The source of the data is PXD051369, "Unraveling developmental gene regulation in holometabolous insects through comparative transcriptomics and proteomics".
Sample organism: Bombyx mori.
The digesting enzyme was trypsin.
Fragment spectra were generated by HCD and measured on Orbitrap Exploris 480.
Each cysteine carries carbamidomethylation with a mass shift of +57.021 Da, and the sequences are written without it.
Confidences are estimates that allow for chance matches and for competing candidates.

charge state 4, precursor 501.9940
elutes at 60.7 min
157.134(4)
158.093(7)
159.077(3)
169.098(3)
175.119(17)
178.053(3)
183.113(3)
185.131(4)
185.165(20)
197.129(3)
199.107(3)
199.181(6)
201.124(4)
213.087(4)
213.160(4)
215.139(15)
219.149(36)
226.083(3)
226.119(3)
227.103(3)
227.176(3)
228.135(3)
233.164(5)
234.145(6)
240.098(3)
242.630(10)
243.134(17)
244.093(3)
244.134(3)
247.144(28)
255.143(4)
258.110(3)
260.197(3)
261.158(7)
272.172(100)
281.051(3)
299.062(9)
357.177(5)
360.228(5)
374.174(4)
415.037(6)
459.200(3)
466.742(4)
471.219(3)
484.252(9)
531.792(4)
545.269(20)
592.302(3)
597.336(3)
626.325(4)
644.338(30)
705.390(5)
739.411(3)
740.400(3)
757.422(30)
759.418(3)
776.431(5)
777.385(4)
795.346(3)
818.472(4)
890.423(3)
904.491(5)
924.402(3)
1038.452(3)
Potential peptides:
* LENPQHGNFNEQLPDPR (0.90)
PTMs: none
Calculated mass: 2003.9450 Da
Precursor error: +1.0 ppm
Cleavages seen: 6 of 16
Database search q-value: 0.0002
Observed mass: 2003.947 Da
Peak annotations: y1 175.119, y2 272.172, y4 484.252, y4 2+ 242.630, y5 597.336, b2 243.134, b3 357.177, y1-NH3 158.093, y2-NH3 255.143, a2 215.139